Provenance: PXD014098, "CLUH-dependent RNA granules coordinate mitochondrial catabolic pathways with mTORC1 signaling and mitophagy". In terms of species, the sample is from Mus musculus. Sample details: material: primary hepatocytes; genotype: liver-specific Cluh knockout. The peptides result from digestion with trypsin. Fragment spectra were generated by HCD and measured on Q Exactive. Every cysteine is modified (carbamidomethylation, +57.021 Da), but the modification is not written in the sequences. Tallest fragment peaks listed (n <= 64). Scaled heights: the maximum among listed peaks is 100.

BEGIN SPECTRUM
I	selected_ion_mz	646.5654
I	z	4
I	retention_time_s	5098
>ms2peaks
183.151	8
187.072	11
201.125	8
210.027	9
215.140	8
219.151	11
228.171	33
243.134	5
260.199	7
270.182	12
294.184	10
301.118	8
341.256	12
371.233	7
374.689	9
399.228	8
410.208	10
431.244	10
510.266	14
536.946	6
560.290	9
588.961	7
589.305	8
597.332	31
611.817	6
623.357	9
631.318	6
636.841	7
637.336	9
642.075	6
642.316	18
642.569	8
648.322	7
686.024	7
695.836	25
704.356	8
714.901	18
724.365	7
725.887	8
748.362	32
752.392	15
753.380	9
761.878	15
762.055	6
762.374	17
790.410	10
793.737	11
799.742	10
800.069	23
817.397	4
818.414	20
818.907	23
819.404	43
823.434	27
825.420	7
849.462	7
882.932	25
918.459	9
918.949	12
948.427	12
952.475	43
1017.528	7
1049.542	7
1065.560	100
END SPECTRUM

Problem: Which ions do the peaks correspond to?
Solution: 294.184 y2; 431.244 y3; 560.290 y4; 748.362 y6; 374.689 y6++; 819.404 y7; 410.208 y7++; 799.742 y20+++; 187.072 b2; 301.118 b3; 589.305 b10++; 704.356 b12++; 761.878 b13++; 818.414 b14++; 882.932 b15++; 588.961 b15+++; 918.459 b16++; 631.318 b11-NH3++; 695.836 b12-NH3++; 642.075 parent-H2O++++; 642.316 parent-NH3++++; 642.569 parent-NH3++++ 13C; 762.374 b13++ 13C

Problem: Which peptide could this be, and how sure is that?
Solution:
#1 GENLDHLRNKTEDLEATSEHFK	0.99
Apparently also in the isolation window: VKLEAEIATYR, 2+, precursor 646.86. Ions: 228.171 b2; 341.256 b3; 623.357 y5; 823.434 y7; 952.475 y8; 1065.560 y9